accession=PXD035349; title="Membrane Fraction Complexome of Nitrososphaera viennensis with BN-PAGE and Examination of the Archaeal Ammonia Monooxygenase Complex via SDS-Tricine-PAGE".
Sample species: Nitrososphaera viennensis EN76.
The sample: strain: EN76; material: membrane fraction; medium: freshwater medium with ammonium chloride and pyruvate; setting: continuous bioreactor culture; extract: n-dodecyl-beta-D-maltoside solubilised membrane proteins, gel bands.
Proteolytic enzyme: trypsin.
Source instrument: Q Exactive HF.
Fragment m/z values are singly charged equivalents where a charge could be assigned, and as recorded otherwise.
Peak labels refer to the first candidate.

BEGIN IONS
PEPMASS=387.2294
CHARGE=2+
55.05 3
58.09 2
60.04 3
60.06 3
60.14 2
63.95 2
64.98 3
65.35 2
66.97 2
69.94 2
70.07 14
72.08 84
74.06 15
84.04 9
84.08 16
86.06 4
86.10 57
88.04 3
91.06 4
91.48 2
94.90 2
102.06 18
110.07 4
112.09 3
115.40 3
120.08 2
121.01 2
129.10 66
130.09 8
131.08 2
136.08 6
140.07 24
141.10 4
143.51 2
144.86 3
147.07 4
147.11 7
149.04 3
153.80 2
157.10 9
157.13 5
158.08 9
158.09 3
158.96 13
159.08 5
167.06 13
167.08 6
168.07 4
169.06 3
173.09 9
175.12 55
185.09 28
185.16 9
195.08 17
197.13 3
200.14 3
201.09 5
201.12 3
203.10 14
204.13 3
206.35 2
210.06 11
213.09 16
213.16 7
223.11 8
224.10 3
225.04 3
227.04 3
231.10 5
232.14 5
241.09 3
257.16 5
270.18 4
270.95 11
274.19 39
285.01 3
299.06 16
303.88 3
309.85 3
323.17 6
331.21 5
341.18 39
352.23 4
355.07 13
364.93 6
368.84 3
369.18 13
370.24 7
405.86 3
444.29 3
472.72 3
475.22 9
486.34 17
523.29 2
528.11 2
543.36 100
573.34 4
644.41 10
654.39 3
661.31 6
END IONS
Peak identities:
mz,ion
175.12,y1 +R
274.19,y2 +V
486.34,y4 +VL
543.36,y5 +G
644.41,y6 +T
231.10,b2 +ET
158.09,y1-NH3
257.16,y2-NH3
370.24,y3-NH3
213.09,b2-H2O
369.18,b4-H2O
102.06,a1
203.10,a2
129.10,GV-CO internal
131.08,TG-CO internal
157.10,GV internal
159.08,TG internal
185.16,VL-CO internal
213.16,VL internal
270.18,GVL internal
72.08,imm V
74.06,imm T
84.04,imm E-H2O
86.10,imm L/I
112.09,imm R-NH3
Proposed peptide: ETGVLVR [0.98]
Molecular formula: C33H60N10O11; Theoretical neutral mass: 772.4443 Da; Precursor error: -0.1 ppm; Intensity explained: 56%; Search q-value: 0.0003; From protein: Adenosylhomocysteinase (ahcY1, A0A060HIF9); Location: 63-69; Neutral mass: 772.444 Da